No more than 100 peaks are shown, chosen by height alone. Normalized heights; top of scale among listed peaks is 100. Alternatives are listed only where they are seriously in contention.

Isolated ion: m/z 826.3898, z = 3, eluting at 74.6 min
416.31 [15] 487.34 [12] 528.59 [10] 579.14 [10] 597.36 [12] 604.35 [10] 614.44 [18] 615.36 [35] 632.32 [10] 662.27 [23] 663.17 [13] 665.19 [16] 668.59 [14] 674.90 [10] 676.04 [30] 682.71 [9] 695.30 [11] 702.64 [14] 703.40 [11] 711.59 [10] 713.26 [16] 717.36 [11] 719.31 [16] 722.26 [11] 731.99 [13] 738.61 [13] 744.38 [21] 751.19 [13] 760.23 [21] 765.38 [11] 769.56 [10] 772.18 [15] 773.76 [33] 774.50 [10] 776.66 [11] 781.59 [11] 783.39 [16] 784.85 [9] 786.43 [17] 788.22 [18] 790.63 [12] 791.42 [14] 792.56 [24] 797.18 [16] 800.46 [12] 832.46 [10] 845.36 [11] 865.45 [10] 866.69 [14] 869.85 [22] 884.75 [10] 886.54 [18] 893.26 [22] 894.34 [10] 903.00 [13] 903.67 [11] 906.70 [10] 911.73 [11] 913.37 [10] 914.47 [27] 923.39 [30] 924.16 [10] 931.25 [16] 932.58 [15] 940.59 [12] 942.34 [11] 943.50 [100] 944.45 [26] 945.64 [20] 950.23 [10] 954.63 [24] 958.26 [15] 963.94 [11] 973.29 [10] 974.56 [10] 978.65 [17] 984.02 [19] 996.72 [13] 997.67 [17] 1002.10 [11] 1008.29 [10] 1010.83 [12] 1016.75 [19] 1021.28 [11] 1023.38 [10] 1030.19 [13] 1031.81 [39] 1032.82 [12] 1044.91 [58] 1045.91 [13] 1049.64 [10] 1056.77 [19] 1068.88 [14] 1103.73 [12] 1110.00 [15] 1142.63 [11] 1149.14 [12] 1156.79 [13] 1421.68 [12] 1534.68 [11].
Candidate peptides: {"SNDEWSVLC[Carbamidomethyl]QMAIGAAEQALQR": 0.99}
Molecular formula: C103H165N31O36S2; Precursor error: +0.0 ppm; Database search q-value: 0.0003; Order taken from the database: S1-E4, V7-L8, C9-M11, L20-R22
Interpreted peaks: 416.31 [y3], 487.34 [y4], 615.36 [y5], 744.38 [y6], 886.54 [y8], 943.50 [y9], 773.76 [y14^2], 1016.75 [y18^2], 632.32 [b5], 719.31 [b6], 676.04 [b11^2], 1421.68 [b12], 711.59 [b12^2], 1534.68 [b13], 1031.81 [b19^2], 597.36 [y5-H2O], 913.37 [b8-H2O], 944.45 [y9+i]

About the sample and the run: Proteolytic enzyme: trypsin. Expect fragment mass errors of up to 0.5 m/z.